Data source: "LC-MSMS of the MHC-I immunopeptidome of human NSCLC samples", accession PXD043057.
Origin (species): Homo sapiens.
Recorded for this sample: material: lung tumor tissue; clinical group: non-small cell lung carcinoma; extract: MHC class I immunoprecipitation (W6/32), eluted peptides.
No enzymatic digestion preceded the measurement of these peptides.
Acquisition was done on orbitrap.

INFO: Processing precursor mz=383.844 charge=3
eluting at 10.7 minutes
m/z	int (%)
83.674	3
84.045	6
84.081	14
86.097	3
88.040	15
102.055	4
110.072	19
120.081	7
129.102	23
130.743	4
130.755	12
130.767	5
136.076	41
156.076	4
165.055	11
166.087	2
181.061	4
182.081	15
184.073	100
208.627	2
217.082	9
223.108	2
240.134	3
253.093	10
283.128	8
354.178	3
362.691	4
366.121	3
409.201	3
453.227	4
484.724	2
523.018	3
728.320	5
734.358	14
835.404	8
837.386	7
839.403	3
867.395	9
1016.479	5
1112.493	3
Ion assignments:
- y1, 182.081
- y2, 283.128
- y7²⁺, 453.227
- b7, 867.395
- b8²⁺, 484.724
- y8-H2O, 1016.479
- a1, 88.040
- a2, 217.082
- a7, 839.403
- immonium E-H2O, 84.045
- immonium K-NH3, 84.081
- immonium E, 102.055
- immonium H, 110.072
- immonium Y, 136.076
Assignment: DEKKNDHTY
Match probability: 0.90
Next best: none
Modified residues: none
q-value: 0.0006
Taxon: Homo sapiens
Measured neutral mass: 1148.510 Da
Residues whose order the peaks leave open: D1-E2, K3-H7